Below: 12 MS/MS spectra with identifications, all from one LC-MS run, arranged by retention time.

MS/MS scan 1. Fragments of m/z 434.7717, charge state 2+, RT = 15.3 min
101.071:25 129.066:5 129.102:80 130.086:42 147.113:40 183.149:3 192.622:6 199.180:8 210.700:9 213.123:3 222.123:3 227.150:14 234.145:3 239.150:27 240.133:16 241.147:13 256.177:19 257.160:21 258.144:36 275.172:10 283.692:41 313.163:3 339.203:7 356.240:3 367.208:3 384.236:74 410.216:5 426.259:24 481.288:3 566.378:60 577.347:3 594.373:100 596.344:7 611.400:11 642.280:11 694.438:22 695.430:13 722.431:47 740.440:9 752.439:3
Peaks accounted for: 101.071 (immonium Q) | 129.102 (y1-H2O) | 130.086 (y1-NH3) | 147.113 (y1) | 239.150 (b2-NH3) | 241.147 (b4(2+)) | 256.177 (b2) | 257.160 (y2-H2O) | 258.144 (y2-NH3) | 275.172 (y2) | 339.203 (QPL internal) | 356.240 (a3) | 367.208 (b3-NH3) | 384.236 (b3) | 426.259 (prec-NH3(2+)) | 481.288 (b4) | 566.378 (a5) | 577.347 (b5-NH3) | 594.373 (b5) | 596.344 (y5-NH3) | 694.438 (a6) | 722.431 (b6) | 752.439 (y6-NH3)
Match: VRQPLQK, secure, 99%
Mass error: -0.2 ppm | Precursor neutral mass: 867.529 Da | Residues the ladder does not order: V1-R2

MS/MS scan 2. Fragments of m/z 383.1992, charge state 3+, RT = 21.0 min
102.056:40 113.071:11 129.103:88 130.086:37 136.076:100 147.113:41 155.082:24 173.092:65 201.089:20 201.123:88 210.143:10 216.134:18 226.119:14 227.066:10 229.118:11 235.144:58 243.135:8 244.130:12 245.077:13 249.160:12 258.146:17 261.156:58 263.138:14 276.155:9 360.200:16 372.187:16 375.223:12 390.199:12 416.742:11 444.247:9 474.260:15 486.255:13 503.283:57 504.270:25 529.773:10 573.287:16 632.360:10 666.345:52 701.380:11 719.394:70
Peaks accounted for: 102.056 (immonium E) | 129.103 (y1-H2O) | 130.086 (y1-NH3) | 147.113 (y1) | 173.092 (a2) | 201.089 (b2) | 258.146 (y2-H2O) | 276.155 (y2) | 360.200 (y6(2+)) | 375.223 (y3) | 416.742 (y7(2+)) | 444.247 (DISK internal) | 474.260 (y8(2+)) | 486.255 (y4-H2O) | 504.270 (y4) | 529.773 (y9-H2O(2+)) | 632.360 (y5) | 701.380 (y6-H2O) | 719.394 (y6)
Match: AEDISKEVEK, secure, 99%
Mass error: -0.9 ppm | Precursor neutral mass: 1146.576 Da | Residues the ladder does not order: A1-E2

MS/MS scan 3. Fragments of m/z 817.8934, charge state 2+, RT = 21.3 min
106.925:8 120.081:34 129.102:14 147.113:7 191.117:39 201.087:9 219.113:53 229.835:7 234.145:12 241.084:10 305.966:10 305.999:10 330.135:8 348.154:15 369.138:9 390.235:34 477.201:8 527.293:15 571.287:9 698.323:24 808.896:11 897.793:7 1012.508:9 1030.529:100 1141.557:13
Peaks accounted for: 120.081 (immonium F) | 129.102 (y1-H2O) | 147.113 (y1) | 191.117 (a2) | 201.087 (AE internal) | 219.113 (b2) | 234.145 (y2) | 348.154 (b3) | 390.235 (y4) | 477.201 (b4) | 527.293 (y5) | 571.287 (y10-NH3(2+)) | 698.323 (PDKYHG internal) | 808.896 (prec-H2O(2+)) | 1012.508 (y9-H2O) | 1030.529 (y9) | 1141.557 (y10-NH3)
Match: FAEEQPDKYHGVSK, secure, 99%
Mass error: -0.8 ppm | Precursor neutral mass: 1633.772 Da | Residues the ladder does not order: F1-A2, P6-Y9, G11-V12

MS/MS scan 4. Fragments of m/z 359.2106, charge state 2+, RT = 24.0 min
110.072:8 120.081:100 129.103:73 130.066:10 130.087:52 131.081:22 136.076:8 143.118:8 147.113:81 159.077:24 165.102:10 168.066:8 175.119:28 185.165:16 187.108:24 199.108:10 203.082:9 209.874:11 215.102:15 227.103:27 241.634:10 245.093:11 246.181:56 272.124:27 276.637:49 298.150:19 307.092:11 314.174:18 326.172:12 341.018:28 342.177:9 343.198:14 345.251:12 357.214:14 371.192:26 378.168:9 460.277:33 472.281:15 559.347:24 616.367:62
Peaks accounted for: 129.103 (y1-H2O) | 130.087 (y1-NH3) | 131.081 (a2) | 147.113 (y1) | 159.077 (b2) | 246.181 (y2) | 272.124 (GVD internal) | 314.174 (VDV internal) | 345.251 (y3) | 371.192 (GVDV internal) | 460.277 (y4) | 559.347 (y5) | 616.367 (y6)
Match: TGVDVVK, secure, 99%
Mass error: -0.3 ppm | Precursor neutral mass: 716.407 Da | Residues the ladder does not order: none

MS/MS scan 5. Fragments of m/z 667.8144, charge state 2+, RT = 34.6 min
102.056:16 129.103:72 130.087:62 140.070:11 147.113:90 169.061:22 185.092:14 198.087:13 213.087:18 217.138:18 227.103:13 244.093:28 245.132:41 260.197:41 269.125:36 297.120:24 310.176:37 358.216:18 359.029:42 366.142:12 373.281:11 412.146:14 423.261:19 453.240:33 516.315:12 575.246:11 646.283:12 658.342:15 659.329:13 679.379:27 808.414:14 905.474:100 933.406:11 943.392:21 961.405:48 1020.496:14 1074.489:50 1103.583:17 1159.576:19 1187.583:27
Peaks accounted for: 102.056 (a1) | 129.103 (y1-H2O) | 130.087 (y1-NH3) | 147.113 (y1) | 169.061 (b2-H2O) | 185.092 (DP-CO internal) | 213.087 (DP internal) | 227.103 (PE internal) | 244.093 (b3) | 260.197 (y2) | 297.120 (b4-H2O) | 412.146 (b5-H2O) | 453.240 (y8(2+)) | 516.315 (y5) | 575.246 (PEYNA internal) | 646.283 (PEYNAA internal) | 679.379 (y6) | 808.414 (y7) | 905.474 (y8) | 1020.496 (y9)
Match: EGGADPEYNAALK, secure, 99%
Mass error: -0.6 ppm | Precursor neutral mass: 1333.614 Da | Residues the ladder does not order: E1-G3, N9-A11

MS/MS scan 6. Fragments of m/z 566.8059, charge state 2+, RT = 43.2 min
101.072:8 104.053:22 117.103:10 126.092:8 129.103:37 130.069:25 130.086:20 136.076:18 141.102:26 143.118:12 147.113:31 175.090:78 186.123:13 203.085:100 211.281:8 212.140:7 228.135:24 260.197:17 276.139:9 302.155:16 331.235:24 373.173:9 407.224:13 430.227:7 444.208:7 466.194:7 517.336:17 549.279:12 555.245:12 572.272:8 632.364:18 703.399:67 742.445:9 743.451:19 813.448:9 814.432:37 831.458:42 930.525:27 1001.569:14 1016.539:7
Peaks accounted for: 101.072 (immonium Q) | 104.053 (immonium M) | 129.103 (y1-H2O) | 130.086 (y1-NH3) | 147.113 (y1) | 175.090 (a2) | 203.085 (b2) | 228.135 (VQ internal) | 260.197 (y2) | 302.155 (b3) | 331.235 (y3) | 373.173 (ADSV internal) | 407.224 (y8-H2O(2+)) | 517.336 (y5) | 632.364 (y6) | 703.399 (y7) | 813.448 (y8-H2O) | 814.432 (y8-NH3) | 831.458 (y8) | 930.525 (y9) | 1001.569 (y10)
Match: MAVQADSVAIK, secure, 99%
Mass error: +1.3 ppm | Precursor neutral mass: 1131.597 Da | Residues the ladder does not order: S7-V8

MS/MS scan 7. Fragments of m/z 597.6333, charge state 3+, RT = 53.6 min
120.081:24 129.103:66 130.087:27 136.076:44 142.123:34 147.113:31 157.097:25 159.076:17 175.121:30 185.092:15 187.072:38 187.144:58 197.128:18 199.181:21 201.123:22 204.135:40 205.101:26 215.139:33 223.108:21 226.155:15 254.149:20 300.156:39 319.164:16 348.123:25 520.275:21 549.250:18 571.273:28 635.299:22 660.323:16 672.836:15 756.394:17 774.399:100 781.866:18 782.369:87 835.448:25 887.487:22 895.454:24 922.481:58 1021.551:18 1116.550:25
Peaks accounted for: 129.103 (y1-H2O) | 130.087 (y1-NH3) | 147.113 (y1) | 187.144 (a2) | 197.128 (b2-H2O) | 204.135 (y2) | 215.139 (b2) | 319.164 (y3) | 348.123 (TMD internal) | 549.250 (y5) | 571.273 (PKTED internal) | 660.323 (y6-NH3) | 672.836 (y12(2+)) | 756.394 (y7-H2O) | 774.399 (y7) | 887.487 (y8) | 1116.550 (y10)
Match: ITTMDLNDIPKTEDGK, secure, 99%
Mass error: +0.7 ppm | Precursor neutral mass: 1789.878 Da | Residues the ladder does not order: I1-T2, T3-M4, D5-L6, N7-D8, P10-K11, T12-E13

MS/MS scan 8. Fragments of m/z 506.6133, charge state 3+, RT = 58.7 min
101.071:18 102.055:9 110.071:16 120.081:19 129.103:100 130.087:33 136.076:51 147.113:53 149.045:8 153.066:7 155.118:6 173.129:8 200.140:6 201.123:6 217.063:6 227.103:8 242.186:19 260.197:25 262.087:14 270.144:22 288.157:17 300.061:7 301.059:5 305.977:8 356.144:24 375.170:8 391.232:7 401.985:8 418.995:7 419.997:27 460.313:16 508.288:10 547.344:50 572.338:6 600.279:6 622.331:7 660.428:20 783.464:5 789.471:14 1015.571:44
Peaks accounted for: 102.055 (immonium E) | 129.103 (y1-H2O) | 130.087 (y1-NH3) | 147.113 (y1) | 173.129 (IS-CO internal) | 201.123 (IS internal) | 227.103 (PE internal) | 242.186 (y2-H2O) | 260.197 (y2) | 262.087 (b2) | 270.144 (ISS-H2O internal) | 288.157 (ISS internal) | 356.144 (PEE internal) | 375.170 (b3) | 460.313 (y4) | 508.288 (y9(2+)) | 547.344 (y5) | 572.338 (y10(2+)) | 660.428 (y6) | 789.471 (y7) | 1015.571 (y9)
Match: M[Oxidation]NLKPEEISSIIK, secure, 99%
Mass error: +0.7 ppm | Precursor neutral mass: 1516.818 Da | Residues the ladder does not order: M1-N2, P5-E6, S10-I11

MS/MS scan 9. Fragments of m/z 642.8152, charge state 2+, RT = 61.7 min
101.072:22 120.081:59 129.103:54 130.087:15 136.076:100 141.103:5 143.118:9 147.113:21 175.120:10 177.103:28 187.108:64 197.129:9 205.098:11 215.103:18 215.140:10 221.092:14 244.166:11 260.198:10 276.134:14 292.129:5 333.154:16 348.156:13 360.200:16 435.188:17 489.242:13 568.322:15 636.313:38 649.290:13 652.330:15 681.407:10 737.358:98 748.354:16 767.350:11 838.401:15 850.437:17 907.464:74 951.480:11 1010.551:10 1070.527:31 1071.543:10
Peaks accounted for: 101.072 (immonium Q) | 120.081 (immonium F) | 136.076 (immonium Y) | 175.120 (y1) | 187.108 (a2) | 197.129 (IT-H2O internal) | 215.103 (b2) | 215.140 (IT internal) | 221.092 (YG internal) | 360.200 (y3) | 435.188 (b4) | 489.242 (y4) | 636.313 (y5) | 737.358 (y6) | 850.437 (y7) | 907.464 (y8) | 1070.527 (y9)
Match: DVYGITFEQGR, secure, 99%
Mass error: +1.0 ppm | Precursor neutral mass: 1283.616 Da | Residues the ladder does not order: D1-V2, Q9-G10

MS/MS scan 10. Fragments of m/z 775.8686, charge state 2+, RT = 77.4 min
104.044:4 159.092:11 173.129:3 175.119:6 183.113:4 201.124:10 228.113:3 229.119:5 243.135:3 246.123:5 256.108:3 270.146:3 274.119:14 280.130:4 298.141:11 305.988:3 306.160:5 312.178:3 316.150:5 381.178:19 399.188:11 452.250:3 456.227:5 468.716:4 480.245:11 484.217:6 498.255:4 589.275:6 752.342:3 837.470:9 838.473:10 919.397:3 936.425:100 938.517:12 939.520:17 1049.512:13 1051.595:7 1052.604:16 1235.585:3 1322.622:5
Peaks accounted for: 159.092 (immonium W) | 175.119 (y1) | 201.124 (a2) | 229.119 (b2) | 246.123 (SW-CO internal) | 256.108 (SW-H2O internal) | 274.119 (SW internal) | 298.141 (b3-H2O) | 306.160 (y2) | 316.150 (b3) | 468.716 (y8(2+)) | 484.217 (b4-H2O) | 589.275 (y5) | 752.342 (y6) | 919.397 (y8-NH3) | 936.425 (y8) | 1049.512 (y9) | 1235.585 (y10) | 1322.622 (y11)
Match: EVSWLPSYGPEMR, secure, 99%
Mass error: -0.6 ppm | Precursor neutral mass: 1549.723 Da | Residues the ladder does not order: E1-V2, P6-S7, G9-E11

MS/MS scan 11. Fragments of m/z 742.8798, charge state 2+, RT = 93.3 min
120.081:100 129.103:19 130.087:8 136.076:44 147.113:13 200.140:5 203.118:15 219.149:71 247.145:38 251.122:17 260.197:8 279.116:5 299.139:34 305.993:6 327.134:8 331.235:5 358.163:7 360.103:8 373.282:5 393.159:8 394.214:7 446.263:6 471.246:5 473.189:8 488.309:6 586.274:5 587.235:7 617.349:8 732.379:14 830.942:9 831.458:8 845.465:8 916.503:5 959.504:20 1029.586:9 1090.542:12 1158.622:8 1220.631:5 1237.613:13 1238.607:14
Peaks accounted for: 129.103 (y1-H2O) | 130.087 (y1-NH3) | 136.076 (immonium Y) | 147.113 (y1) | 200.140 (y2-H2O) | 299.139 (a2) | 327.134 (b2) | 331.235 (y3) | 358.163 (ELD internal) | 446.263 (y4) | 471.246 (LDEL internal) | 916.503 (y8) | 1029.586 (y9) | 1158.622 (y10)
Match: YYELDELIDLAK, secure, 98%
Mass error: +0.3 ppm | Precursor neutral mass: 1483.745 Da | Residues the ladder does not order: D5-I8, L10-A11
Probable second peptide in the scan: FVFMNIDEDIIK, charge 2, m/z 742.38; its peaks: 247.145 (b2) | 260.197 (y2) | 373.282 (y3) | 394.214 (b3) | 488.309 (y4) | 617.349 (y5) | 732.379 (y6) | 845.465 (y7) | 959.504 (y8) | 1090.542 (y9) | 1237.613 (y10)

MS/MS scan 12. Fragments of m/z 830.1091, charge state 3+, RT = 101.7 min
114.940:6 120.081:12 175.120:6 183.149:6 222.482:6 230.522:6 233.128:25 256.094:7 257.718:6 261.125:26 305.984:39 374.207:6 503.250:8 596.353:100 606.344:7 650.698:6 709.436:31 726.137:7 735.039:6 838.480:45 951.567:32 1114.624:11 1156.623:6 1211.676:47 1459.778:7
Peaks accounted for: 120.081 (immonium F) | 175.120 (y1) | 256.094 (b3-H2O) | 261.125 (LM[Oxidation] internal) | 374.207 (PYL internal) | 503.250 (PYLE internal) | 596.353 (y5) | 606.344 (y10(2+)) | 709.436 (y6) | 838.480 (y7) | 951.567 (y8) | 1114.624 (y9) | 1211.676 (y10) | 1459.778 (y12)
Match: GDTIALM[Oxidation]TPIFTPYLEIPNLPR, probable, 90%
Mass error: -1.1 ppm | Precursor neutral mass: 2487.305 Da | Residues the ladder does not order: G1-I10, F11-T12, P18-P21

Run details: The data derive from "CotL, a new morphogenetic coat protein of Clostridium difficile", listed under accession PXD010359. The biological source of the sample is Clostridioides difficile 630. The sample: strain: 630; material: spores; extract: total spore proteins, urea 8 M. Digest: trypsin. For these measurements the instrument was Q Exactive HF and fragmentation was done by HCD.